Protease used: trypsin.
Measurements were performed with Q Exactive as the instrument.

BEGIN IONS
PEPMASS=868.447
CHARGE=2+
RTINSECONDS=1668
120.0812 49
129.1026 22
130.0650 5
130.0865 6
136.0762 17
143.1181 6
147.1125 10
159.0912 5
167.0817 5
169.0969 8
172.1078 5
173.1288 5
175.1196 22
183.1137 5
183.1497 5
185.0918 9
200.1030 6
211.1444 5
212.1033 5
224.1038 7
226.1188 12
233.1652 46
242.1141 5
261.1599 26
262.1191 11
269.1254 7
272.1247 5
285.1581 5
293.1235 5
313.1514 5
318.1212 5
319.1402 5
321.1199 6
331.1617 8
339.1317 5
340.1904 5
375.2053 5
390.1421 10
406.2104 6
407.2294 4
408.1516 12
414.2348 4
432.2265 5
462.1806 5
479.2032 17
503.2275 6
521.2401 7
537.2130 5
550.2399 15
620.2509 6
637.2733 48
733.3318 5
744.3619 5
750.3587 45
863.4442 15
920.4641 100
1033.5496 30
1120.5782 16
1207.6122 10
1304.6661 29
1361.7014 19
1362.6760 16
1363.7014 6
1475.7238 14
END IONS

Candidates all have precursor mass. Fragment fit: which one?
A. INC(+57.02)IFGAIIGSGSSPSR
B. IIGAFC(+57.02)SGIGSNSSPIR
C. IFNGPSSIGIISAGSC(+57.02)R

Which one? C, IFNGPSSIGIISAGSC(+57.02)R.

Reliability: confident, 99%
Fragment annotation:
Imm-F: 120.08
internal-PS-18: 167.08
y1: 175.12
internal-PS: 185.09
internal-GPS-18: 224.10
a2: 233.17
internal-GPS: 242.11
b2: 261.16
internal-FN: 262.12
internal-NGP: 269.13
internal-PSS: 272.12
y2-17: 318.12
internal-FNG: 319.14
b3: 375.21
b4: 432.23
y4-17: 462.18
y4: 479.20
y5: 550.24
y6-17: 620.25
y6: 637.27
y7-17: 733.33
y7: 750.36
y8: 863.44
y9: 920.46
y10: 1033.55
y11: 1120.58
y12: 1207.61
y13: 1304.67
y14: 1361.70
y15: 1475.72